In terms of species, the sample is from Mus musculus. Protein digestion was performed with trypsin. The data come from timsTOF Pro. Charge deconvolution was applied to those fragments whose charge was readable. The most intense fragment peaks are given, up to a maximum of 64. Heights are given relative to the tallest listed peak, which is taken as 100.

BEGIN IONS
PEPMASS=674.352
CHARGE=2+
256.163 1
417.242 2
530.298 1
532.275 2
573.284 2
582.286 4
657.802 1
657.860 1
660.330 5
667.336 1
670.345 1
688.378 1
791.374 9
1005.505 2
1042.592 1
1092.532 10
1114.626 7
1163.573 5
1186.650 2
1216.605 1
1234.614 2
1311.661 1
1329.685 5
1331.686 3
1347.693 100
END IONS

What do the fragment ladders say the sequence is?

At charge 2+, a precursor m/z of 674.352 gives a neutral mass of 1346.689 Da.

Reading from the C-terminal end, the y series starts at water plus a proton (19.018):
y(n) 417.242: +398.224 = a gap, not read here
y(n) 532.275: +115.033 = D
y(n) 660.330: +128.055 = Q
y(n) 791.374: +131.044 = M
y(n) 1005.505: +214.131 = a gap (could be L/I + T, in either order)
y(n) 1092.532: +87.027 = S
y(n) 1163.573: +71.041 = A
y(n) 1234.614: +71.041 = A
Final y -> MH+: 113.08 = L/I

In the b series, reading runs from the N-terminus and begins at a proton (1.007):
b(n) 256.163: +255.156 = a gap (could be R + V, in either order)
b(n) 688.378: +432.215 = a gap, not read here

So far the sequence reads LAAS<gap 214.131>MQD<gap 398.224>, with masses in place of the unread parts. Read L as L or I.

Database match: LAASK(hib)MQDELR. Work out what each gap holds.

214.131: K(hib), 214.132 by calculation
398.224: ELR, 398.228 by calculation
Total: 1346.686 Da calculated, 1346.689 Da from the precursor.

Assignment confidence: 90%
Identified fragments:
417.24  y3
532.28  y4
660.33  y5
791.37  y6
1005.51  y7
1092.53  y8
1163.57  y9
582.29  y9(2+)
1234.61  y10
256.16  b3
688.38  b6
573.28  y9-H2O(2+)
1216.61  y10-H2O
1347.69  precursor